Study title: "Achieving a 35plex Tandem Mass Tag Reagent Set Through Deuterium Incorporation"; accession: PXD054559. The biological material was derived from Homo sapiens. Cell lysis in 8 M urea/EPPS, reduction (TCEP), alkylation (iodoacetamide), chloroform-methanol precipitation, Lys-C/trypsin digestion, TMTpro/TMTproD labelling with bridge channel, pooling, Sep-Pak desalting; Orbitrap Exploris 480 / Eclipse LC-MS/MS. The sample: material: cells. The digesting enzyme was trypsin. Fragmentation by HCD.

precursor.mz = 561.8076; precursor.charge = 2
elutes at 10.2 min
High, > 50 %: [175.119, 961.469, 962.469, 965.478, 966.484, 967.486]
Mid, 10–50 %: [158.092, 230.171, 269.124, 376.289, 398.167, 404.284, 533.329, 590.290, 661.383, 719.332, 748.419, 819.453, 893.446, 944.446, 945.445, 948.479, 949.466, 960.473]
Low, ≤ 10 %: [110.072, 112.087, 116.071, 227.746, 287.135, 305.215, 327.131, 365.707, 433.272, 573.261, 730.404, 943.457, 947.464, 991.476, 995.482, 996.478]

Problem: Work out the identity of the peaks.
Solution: [(175.12, "y1"), (533.33, "b2"), (590.29, "y5"), (158.09, "y1-NH3"), (661.38, "b3"), (719.33, "y6"), (404.28, "b1"), (748.42, "b4"), (376.29, "a1"), (819.45, "b5"), (112.09, "immonium R-NH3"), (573.26, "y5-NH3"), (305.22, "tag ion"), (730.40, "b4-H2O"), (287.14, "y2-NH3")]

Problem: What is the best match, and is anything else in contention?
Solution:
- (tmtpro)-VEQSAER	99%

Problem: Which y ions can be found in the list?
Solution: y1, y5 and y6.

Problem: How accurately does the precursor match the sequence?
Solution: Calculation gives m/z 561.8073, hence an error of +0.4 ppm.

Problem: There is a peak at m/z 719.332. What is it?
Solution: Identity of m/z 719.332: y6 - the last 6 residues (EQSAER), charge 1+.

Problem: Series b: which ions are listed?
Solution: b1, b2, b3, b4 and b5.